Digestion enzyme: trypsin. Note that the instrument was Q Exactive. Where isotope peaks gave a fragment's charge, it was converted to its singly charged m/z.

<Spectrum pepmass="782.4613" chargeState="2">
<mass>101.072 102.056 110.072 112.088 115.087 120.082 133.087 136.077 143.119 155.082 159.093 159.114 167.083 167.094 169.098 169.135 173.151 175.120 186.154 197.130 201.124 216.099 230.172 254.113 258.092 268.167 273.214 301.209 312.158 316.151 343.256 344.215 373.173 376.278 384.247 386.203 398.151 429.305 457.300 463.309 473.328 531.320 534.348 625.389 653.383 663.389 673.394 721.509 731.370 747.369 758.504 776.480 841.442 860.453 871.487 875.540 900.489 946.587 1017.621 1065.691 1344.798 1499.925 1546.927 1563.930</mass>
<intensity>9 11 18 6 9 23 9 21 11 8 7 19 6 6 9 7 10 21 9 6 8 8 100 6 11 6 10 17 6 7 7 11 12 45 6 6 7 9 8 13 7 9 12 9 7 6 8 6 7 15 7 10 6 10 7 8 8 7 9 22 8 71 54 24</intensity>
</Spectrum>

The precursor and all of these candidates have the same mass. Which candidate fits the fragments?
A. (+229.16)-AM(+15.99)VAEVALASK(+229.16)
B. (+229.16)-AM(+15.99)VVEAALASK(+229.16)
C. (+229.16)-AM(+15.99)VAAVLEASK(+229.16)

Answer: C
Compare the matched b and y ions: 6 for A, 5 for B and 9 for C.

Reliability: 99%
Annotated peaks:
376.278	y1 +K(+229.16)
463.309	y2 +S
534.348	y3 +A
663.389	y4 +E
776.480	y5 +L
875.540	y6 +V
946.587	y7 +A
1017.621	y8 +A
301.209	b1 +(+229.16)-A
384.247	b2-CH4SO
625.389	b5-CH4SO
273.214	a1
1563.930	prec
102.056	E immonium
230.172	intact tag